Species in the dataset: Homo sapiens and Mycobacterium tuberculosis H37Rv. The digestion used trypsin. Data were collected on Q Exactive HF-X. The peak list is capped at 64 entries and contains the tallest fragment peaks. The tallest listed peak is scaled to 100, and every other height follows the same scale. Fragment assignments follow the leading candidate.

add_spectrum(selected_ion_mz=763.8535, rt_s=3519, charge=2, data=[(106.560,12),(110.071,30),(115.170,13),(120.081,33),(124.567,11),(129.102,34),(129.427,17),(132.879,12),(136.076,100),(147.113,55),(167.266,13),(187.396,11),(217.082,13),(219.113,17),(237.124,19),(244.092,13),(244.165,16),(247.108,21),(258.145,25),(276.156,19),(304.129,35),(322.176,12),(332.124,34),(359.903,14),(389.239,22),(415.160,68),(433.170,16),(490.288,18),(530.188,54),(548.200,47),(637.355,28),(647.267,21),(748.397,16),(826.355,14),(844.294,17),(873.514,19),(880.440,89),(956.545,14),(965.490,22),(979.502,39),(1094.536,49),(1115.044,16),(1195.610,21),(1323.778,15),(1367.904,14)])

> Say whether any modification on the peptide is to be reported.
Yes - cyclisation to pyroglutamate on the N-terminus.

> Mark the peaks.
147.113,y1 +K
276.156,y2 +E
389.239,y3 +L
490.288,y4 +T
637.355,y5 +F
880.440,y7 +DQ
979.502,y8 +V
1094.536,y9 +D
332.124,b3 +[Gln->pyro-Glu]-QGY
433.170,b4 +T
548.200,b5 +D
647.267,b6 +V
129.102,y1-H2O
258.145,y2-H2O
415.160,b4-H2O
530.188,b5-H2O
304.129,a3
217.082,internal TD
244.092,internal DQ
120.081,immonium F
136.076,immonium Y

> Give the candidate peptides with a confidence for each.
#1 [Gln->pyro-Glu]-QGYTDVDQFTLEK 99%

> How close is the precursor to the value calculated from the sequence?
Theory gives m/z 763.8541; the error is then -0.8 ppm.

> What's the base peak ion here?
What appears at m/z 136.076 is immonium Y, namely the immonium ion of tyrosine.